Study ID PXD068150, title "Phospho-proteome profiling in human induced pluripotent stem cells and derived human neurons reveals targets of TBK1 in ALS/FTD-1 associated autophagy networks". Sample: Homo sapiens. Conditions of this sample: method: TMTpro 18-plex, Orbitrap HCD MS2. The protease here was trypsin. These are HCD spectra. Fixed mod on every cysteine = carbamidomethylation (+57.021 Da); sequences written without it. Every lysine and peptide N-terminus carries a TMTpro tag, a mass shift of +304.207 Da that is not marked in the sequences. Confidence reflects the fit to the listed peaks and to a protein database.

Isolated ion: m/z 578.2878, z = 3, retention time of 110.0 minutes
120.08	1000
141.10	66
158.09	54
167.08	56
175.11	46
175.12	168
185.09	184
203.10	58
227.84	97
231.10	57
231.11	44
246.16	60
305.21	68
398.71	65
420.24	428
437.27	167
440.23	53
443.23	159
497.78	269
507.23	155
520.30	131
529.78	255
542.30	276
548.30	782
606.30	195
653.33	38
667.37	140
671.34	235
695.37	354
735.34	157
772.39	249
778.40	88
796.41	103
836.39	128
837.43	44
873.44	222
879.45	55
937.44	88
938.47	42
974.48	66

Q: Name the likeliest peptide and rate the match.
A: DQFTTTEVNM[+15.9949]AR
Confidence: high
Other possibilities: none found

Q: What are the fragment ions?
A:
- 175.12: y1
- 246.16: y2
- 507.23: y4
- 606.30: y5
- 735.34: y6
- 836.39: y7
- 937.44: y8
- 420.24: b1
- 548.30: b2
- 695.37: b3
- 796.41: b4
- 158.09: y1-NH3
- 443.23: y4-CH4SO
- 542.30: y5-CH4SO
- 671.34: y6-CH4SO
- 772.39: y7-CH4SO
- 873.44: y8-CH4SO
- 974.48: y9-CH4SO
- 778.40: b4-H2O
- 879.45: b5-H2O
- 520.30: a2
- 667.37: a3
- 175.11: int. TT-CO
- 185.09: int. TT-H2O
- 203.10: int. TT
- 231.10: int. TE
- 120.08: immonium F
- 305.21: whole tag